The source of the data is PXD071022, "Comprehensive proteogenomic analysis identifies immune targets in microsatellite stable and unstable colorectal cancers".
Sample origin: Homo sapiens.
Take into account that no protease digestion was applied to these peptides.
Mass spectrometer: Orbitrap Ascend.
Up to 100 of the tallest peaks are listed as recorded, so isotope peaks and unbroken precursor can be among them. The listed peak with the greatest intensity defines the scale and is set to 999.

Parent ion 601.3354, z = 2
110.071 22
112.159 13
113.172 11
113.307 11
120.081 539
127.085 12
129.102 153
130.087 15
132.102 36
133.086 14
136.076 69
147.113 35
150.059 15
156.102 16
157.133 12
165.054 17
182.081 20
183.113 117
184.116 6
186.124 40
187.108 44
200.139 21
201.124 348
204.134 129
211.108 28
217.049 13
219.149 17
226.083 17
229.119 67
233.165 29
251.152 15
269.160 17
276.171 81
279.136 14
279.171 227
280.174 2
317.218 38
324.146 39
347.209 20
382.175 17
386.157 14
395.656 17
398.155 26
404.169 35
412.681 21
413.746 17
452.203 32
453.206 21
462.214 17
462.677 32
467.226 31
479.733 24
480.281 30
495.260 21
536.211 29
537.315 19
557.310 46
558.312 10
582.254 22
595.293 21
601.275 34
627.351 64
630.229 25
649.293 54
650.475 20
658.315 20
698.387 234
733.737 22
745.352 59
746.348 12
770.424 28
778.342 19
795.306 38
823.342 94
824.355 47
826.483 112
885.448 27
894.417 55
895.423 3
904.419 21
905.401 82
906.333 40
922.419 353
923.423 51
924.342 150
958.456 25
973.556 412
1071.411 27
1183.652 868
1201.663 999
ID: EVFKAFYLGK (prob. 99%)
PTMs: none
Monoisotopic mass: 1200.6543 Da
Mass error: +1.6 ppm
Explained intensity: 51%
Bonds covered: 8 of 9
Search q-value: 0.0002
Protein match: Cullin-4A (CUL4A, Q13619)
Location: 552-561
Taxon: Homo sapiens
Observed mass: 1200.656 Da
Residues whose order the peaks leave open: E1-V2
Fragment assignments: 147.11 y1 | 204.13 y2 | 317.22 y3 | 480.28 y4 | 627.35 y5 | 698.39 y6 | 826.48 y7 | 413.75 y7^2 | 973.56 y8 | 229.12 b2 | 885.45 b7 | 129.10 y1-H2O | 130.09 y1-NH3 | 186.12 y2-H2O | 187.11 y2-NH3 | 211.11 b2-H2O | 557.31 b5-H2O | 201.12 a2 | 1201.66 precursor | 347.21 int FKA | 382.18 int AFY | 495.26 int AFYL | 120.08 Imm-F | 136.08 Imm-Y | 558.31 b5-H2O 13C